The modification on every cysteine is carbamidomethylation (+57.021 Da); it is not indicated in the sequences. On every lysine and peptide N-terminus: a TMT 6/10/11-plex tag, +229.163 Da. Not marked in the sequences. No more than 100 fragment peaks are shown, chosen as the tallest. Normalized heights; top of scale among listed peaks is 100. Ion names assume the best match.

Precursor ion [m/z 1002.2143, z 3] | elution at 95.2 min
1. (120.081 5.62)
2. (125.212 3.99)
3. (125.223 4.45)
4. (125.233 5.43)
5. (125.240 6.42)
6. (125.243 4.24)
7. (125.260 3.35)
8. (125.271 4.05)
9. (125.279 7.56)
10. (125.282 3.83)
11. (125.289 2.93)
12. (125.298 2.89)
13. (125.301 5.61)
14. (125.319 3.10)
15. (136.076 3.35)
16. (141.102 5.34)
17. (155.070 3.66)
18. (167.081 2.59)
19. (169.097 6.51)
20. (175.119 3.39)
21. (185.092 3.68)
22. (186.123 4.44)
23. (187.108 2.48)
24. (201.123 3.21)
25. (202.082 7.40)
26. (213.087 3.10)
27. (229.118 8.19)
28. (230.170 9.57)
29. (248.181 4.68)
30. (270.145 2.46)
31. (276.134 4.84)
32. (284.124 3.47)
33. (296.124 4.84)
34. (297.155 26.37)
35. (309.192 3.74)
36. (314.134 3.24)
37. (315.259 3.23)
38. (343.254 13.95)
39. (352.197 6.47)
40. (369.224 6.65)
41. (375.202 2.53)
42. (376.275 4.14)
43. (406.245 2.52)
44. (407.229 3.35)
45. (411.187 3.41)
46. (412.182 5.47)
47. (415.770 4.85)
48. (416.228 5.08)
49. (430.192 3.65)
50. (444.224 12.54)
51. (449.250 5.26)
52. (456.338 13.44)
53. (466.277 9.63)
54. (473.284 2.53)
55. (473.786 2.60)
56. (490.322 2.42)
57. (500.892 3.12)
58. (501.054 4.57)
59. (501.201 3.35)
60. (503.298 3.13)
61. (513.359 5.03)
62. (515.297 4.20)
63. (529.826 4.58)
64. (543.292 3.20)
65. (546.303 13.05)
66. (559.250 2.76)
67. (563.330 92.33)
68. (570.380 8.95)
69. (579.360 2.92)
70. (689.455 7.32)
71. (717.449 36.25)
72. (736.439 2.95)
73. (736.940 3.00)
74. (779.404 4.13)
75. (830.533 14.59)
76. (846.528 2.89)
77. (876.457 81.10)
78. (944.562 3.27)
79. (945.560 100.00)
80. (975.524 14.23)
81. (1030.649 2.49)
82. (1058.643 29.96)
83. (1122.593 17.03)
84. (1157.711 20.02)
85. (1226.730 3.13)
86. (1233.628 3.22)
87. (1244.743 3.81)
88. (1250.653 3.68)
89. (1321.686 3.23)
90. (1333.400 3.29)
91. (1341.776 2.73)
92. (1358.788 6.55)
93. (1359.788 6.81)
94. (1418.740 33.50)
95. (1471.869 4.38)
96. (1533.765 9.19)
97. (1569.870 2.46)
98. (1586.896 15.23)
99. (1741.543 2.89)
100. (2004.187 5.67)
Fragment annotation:
y1 175.119
y3 369.224
y4 466.277
y5 563.330
y7 779.404
y8 876.457
y9 975.524
y10 1122.593
y11 1250.653
y12 1321.686
y13 1418.740
y14 1533.765
b1 343.254
b2 456.338
b3 513.359
b4 570.380
b5 717.449
b6 830.533
b7 945.560
b8 1058.643
b9 1157.711
b10 1244.743
b11 1358.788
b12 1471.869
b13 1586.896
y3-17 352.197
y4-17 449.250
y5-17 546.303
y11-17 1233.628
b10-18 1226.730
b13-17 1569.870
a1 315.259
a5 689.455
a8 1030.649
int PA-28 141.102
int PS-18 167.081
int PA 169.097
int PS 185.092
int VS 187.108
int LD-28 201.123
int SN 202.082
int DP 213.087
int LD 229.118
int QF 276.134
int DPA 284.124
int PSE-18 296.124
int PAQ 297.155
int PSE 314.134
int QFV 375.202
int PSEP 411.187
int DPAQ 412.182
int SNID 430.192
int PAQF 444.224
int PAQFV 543.292
imm F 120.081
whole tag 230.170
b11 13C 1359.788
First choice: LIGGFLDIVSNIDPAQFVPSEPPPPR
ID confidence: 99%
Elemental formula: C137[13C]4H219N32[15N]O39 | Error: -2.1 ppm | Share of listed intensity explained: 82% | Bonds covered: 23 of 25 | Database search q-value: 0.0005 | Protein match: Calpain, small subunit 1 a (A0A8C5FUT9) | Location: 69-94 | Organism: Gadus morhua | Precursor neutral mass: 3003.621 Da | Residues whose order the peaks leave open: S20-E21

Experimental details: In terms of species, the sample is from Gadus morhua. Recorded for this sample: material: liver. Digest: trypsin. Setup: Q Exactive, HCD.